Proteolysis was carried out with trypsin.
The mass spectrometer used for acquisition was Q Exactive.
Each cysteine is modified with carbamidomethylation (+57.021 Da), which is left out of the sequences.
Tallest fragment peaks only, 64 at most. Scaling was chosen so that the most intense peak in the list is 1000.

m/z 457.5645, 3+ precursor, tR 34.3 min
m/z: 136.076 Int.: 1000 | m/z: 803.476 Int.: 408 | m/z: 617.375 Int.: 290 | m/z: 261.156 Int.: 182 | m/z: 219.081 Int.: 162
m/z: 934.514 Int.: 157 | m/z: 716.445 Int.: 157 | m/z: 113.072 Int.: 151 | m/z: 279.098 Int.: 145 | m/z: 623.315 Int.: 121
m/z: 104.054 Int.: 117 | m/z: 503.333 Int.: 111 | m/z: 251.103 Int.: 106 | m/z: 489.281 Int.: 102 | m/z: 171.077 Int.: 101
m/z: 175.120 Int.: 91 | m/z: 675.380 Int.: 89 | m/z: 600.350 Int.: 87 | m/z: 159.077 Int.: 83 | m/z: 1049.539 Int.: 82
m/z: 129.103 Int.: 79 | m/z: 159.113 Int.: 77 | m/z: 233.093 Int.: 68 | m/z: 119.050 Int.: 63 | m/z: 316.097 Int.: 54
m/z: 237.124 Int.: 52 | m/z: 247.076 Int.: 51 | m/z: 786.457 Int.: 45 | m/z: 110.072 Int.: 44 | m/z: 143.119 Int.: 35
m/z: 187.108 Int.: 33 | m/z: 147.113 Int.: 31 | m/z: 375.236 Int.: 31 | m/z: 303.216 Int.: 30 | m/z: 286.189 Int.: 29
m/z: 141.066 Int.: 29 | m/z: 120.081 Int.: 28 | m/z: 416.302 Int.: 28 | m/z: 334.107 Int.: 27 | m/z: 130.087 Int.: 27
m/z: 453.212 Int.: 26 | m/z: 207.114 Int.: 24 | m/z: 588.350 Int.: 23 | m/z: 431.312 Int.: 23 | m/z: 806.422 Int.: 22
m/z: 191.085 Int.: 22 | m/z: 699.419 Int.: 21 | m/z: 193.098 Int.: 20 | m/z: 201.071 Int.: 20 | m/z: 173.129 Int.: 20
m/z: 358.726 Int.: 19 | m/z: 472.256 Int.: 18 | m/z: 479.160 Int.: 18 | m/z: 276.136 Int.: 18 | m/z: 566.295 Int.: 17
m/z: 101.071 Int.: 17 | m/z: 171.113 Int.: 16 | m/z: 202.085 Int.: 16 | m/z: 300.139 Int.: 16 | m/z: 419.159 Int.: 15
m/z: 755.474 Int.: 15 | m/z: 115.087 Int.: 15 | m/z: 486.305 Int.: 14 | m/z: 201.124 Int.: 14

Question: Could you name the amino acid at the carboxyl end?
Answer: The residue is lysine (K).

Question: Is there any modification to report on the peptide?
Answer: No modification to report.

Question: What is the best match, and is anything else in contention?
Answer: GTYDMSVNSLRK (99%)

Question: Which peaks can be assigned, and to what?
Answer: y1 (147.113), y2 (303.216), y3 (416.302), y4 (503.333), y5 (617.375), y6 (716.445), y6^2 (358.726), y7 (803.476), y8 (934.514), y9 (1049.539), b2 (159.077), y1-H2O (129.103), y1-NH3 (130.087), y2-NH3 (286.189), y4-NH3 (486.305), y5-NH3 (600.350), y6-NH3 (699.419), y7-NH3 (786.457), b2-H2O (141.066), b4-H2O (419.159), internal SV-CO (159.113), internal SL-CO (173.129), internal SV (187.108), internal MS-CO (191.085), internal MS-H2O (201.071), internal SL (201.124), internal NS (202.085), internal MS (219.081), internal DM (247.076), internal YD-CO (251.103), internal YD (279.098), internal DMS-H2O (316.097), internal DMS (334.107), immonium M (104.054), immonium Y (136.076)